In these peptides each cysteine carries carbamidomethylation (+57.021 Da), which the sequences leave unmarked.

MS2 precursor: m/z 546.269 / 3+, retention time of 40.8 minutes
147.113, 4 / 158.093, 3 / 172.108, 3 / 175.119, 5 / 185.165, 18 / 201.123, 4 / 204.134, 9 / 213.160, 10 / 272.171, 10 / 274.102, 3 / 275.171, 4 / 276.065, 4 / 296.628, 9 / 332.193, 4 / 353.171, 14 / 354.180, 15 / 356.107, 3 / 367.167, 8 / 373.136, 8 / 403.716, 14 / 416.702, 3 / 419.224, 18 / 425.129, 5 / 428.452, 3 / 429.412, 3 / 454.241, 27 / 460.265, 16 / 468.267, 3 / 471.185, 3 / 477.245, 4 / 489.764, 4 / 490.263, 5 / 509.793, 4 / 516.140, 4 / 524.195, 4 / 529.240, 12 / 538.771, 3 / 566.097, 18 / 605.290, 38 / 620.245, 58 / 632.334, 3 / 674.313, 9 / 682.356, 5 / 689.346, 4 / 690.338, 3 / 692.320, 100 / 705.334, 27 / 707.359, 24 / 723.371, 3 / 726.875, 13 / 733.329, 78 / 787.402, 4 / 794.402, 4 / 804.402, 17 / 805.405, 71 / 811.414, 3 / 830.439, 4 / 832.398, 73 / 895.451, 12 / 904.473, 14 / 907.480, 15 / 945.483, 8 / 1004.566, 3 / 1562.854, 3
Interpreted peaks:
692.32: y8
733.33: b6
832.40: b7
805.41: y9
620.25: b5
605.29: y7
705.33: a6
419.22: y5
185.17: int IV-CO
804.40: a7
904.47: y10
213.16: int IV
204.13: y2
674.31: y8-H2O
367.17: b6^2+
945.48: b8
332.19: y4
147.11: y1
275.17: y3
201.12: int IS
416.70: b7^2+
274.10: int SGE
Proposed sequence: SRDTCIVISGESGAGK (0.99)
Modified residues: only the fixed ones
Calculated monoisotopic mass: 1635.7886 Da
Intensity explained: 65%
Bonds covered: 10 of 15
Observed mass: 1635.785 Da
Residues whose order the peaks leave open: S1-C5, G10-E11

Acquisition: Source organism: Homo sapiens. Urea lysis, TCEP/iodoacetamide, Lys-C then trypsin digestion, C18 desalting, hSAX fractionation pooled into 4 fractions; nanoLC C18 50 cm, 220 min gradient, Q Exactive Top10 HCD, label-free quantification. Experimental condition: strain: NB4; material: cells; medium: RPMI-1640; method: label-free nanoLC-MS/MS, Q Exactive, Top10 HCD. enzyme=trypsin. Which fragmentation method? HCD.